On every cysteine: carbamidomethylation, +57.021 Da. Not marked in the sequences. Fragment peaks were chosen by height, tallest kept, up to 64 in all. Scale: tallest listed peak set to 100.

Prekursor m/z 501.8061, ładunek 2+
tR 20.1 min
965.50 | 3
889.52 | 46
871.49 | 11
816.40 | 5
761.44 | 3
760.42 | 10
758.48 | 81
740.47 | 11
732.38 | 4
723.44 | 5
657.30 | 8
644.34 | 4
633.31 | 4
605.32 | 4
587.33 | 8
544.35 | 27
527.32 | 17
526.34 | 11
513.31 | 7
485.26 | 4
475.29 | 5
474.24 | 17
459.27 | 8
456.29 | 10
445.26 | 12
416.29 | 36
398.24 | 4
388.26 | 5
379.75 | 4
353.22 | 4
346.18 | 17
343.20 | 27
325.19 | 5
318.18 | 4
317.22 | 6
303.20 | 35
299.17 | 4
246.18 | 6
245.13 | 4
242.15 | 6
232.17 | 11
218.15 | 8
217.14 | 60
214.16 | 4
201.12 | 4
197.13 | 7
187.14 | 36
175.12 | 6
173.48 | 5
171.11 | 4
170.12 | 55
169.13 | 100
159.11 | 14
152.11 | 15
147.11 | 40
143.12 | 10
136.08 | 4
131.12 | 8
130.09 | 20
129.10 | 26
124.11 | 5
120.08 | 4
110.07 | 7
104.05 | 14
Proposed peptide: LMK[+86.0368]QIGVK [0.90]
Elemental formula: C45H83N11O12S
Precursor error: +3.3 ppm
Explained intensity: 57%
Cleavages seen: 7 of 7
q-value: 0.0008
Protein: Outer mitochondrial transmembrane helix translocase (Atad1, Q9D5T0)
Precursor neutral mass: 1001.598 Da
Residues the ladder does not order: none
Interpreted peaks:
- y6, 758.48
- a2, 217.14
- y7, 889.52
- y1, 147.11
- y4, 416.29
- y3, 303.20
- internal K[+86.0368]Q, 343.20
- y5, 544.35
- y1-H2O, 129.10
- y1-NH3, 130.09
- internal MK[+86.0368]Q, 474.24
- y5-NH3, 527.32
- internal MK[+86.0368], 346.18
- imm. M, 104.05
- y7^2, 445.26
- internal IG-CO, 143.12
- b3, 459.27
- b4, 587.33
- internal K[+86.0368]QIG, 513.31
- y2, 246.18
- internal QI, 242.15
- internal QIGV, 398.24
- internal QI-CO, 214.16
- internal MK[+86.0368]-CO, 318.18
- b2, 245.13
- y6^2, 379.75
- internal QIG, 299.17
- internal IG, 171.11

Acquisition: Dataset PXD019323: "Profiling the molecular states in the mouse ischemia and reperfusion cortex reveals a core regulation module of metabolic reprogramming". Taxonomy: Mus musculus. The protein sample was treated with trypsin for digestion. The instrument was Q Exactive Plus, and the fragmentation method was HCD.